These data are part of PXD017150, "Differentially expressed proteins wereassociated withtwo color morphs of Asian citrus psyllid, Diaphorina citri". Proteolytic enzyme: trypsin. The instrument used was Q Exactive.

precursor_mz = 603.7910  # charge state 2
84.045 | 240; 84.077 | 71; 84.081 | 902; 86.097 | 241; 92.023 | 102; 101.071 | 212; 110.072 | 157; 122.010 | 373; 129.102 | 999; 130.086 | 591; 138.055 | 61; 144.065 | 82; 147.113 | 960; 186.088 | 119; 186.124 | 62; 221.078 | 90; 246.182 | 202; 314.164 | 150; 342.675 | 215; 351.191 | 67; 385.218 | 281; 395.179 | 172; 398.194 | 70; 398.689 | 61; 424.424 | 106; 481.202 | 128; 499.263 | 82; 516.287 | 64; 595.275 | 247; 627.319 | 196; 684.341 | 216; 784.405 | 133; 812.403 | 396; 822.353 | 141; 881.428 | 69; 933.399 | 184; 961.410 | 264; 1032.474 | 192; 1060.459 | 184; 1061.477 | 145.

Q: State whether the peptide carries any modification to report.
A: Yes. To be listed: methylthio (MMTS) blocking on C8.

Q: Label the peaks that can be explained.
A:
147.113 y1
246.182 y2
395.179 y3
822.353 y7
385.218 b3
499.263 b4
627.319 b5
314.164 b5(2+)
684.341 b6
342.675 b6(2+)
812.403 b7
961.410 b8
481.202 b8(2+)
1060.459 b9
129.102 y1-H2O
130.086 y1-NH3
398.194 b7-NH3(2+)
784.405 a7
933.399 a8
1032.474 a9
595.275 prec-NH3(2+)
186.088 int. QG
84.045 imm(Q-NH3)
84.081 imm(K-NH3)
86.097 imm(L/I)
101.071 imm(Q)

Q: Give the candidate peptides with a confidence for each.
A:
- RLDNQGQC[Methylthio]VK (confidence 99%)

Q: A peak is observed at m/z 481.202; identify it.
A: m/z 481.202 = b8(2+); the first 8 residues (RLDNQGQC), charge 2+.

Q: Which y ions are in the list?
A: y1, y2, y3 and y7.

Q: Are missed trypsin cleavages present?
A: 1 skipped, after R1.